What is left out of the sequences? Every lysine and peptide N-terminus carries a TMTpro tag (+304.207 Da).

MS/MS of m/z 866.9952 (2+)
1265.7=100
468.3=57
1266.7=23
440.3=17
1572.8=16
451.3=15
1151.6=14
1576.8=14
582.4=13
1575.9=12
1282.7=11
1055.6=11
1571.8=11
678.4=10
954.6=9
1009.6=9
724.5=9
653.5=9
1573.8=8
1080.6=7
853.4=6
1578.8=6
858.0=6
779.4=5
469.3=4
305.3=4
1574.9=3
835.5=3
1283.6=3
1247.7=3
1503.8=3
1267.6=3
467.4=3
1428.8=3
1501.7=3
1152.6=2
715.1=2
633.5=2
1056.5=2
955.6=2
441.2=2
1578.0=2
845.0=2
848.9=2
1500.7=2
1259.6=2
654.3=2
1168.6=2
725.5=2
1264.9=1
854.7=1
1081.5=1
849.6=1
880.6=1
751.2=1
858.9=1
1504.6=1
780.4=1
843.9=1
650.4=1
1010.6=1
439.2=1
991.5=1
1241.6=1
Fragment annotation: y1 +K (451.3) | y2 +M (582.4) | y3 +A (653.5) | y4 +A (724.5) | y5 +E (853.4) | y6 +T (954.6) | y7 +T (1055.6) | y9 +PL (1265.7) | y9++ (633.5) | b1 +Y (468.3) | b3 +PL (678.4) | b4 +T (779.4) | b6 +TE (1009.6) | b7 +A (1080.6) | b8 +A (1151.6) | b9 +M (1282.7) | y5-H2O (835.5) | y9-H2O (1247.7) | b6-H2O (991.5) | a1 (440.3) | a3 (650.4) | parent-H2O++ (858.0) | b1 13C (469.3) | y3 13C (654.3) | y4 13C (725.5) | b4 13C (780.4) | y6 13C (955.6) | b6 13C (1010.6) | y7 13C (1056.5) | b7 13C (1081.5) | b8 13C (1152.6) | y9 13C (1266.7) | b9 13C (1283.6)
Hits:
1. YPLTTEAAMK - 99%
Mods: only the fixed ones
Precursor mass error: +1.9 ppm
Bonds covered: 8 of 9
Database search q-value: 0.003
Protein's organism: Drosophila melanogaster
Measured neutral mass: 1731.976 Da
Order not fixed by the main ion series: P2-L3

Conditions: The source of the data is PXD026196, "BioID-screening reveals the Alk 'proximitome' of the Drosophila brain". Sample origin: Drosophila melanogaster. Streptavidin pull-down of biotinylated proteins from larval brains, on-bead LysC/trypsin digestion, TMTpro labelling, high-pH reversed-phase fractionation; nanoLC C18 on Orbitrap Fusion Lumos, data-dependent SPS-MS3 reporter quantitation. Experimental condition: material: larval brain; extract: streptavidin pull-down of biotinylated proteins. The sample was digested using trypsin. The instrument was Orbitrap Fusion Lumos, and the fragmentation method was CID. Fragment m/z values are accurate only to about 0.5.